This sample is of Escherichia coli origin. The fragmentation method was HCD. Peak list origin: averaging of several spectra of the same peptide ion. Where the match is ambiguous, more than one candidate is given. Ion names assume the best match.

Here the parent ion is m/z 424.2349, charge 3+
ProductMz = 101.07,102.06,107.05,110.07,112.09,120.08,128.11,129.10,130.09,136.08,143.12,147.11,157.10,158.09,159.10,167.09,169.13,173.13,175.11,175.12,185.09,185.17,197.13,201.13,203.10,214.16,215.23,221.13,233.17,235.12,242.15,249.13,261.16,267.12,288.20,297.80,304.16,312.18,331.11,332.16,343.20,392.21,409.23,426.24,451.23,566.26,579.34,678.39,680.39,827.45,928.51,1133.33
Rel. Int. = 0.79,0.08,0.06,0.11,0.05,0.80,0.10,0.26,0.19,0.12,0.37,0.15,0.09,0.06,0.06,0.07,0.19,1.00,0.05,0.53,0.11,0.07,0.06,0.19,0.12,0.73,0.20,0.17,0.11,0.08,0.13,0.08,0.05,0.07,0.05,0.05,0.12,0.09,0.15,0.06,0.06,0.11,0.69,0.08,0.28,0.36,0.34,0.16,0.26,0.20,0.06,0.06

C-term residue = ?
R = arginine.

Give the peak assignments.
175.12 -> y1 | 312.18 -> y2 | 409.23 -> y3 | 579.34 -> y5 | 680.39 -> y6 | 827.45 -> y7 | 928.51 -> y8 | 242.15 -> b2 | 343.20 -> b3 | 158.09 -> y1-NH3 | 392.21 -> y3-NH3 | 426.24 -> b4-H2O | 101.07 -> a1 | 214.16 -> a2 | 175.11 -> int. TT-CO | 185.09 -> int. TT-H2O | 203.10 -> int. TT | 221.13 -> int. TF-CO | 235.12 -> int. PH | 249.13 -> int. TF | 110.07 -> H immonium | 112.09 -> R-NH3 immonium | 120.08 -> F immonium

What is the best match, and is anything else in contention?
[Carbamidomethyl]-ALTTFTGLPHR
Confidence: secure

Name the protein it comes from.
UDP-N-acetylmuramoylalanine--D-glutamate ligase (murD, P14900), residues 293 to 303.

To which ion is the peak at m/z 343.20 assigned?
m/z 343.20 is due to b3, that is, the first 3 residues (ALT), charge 1+.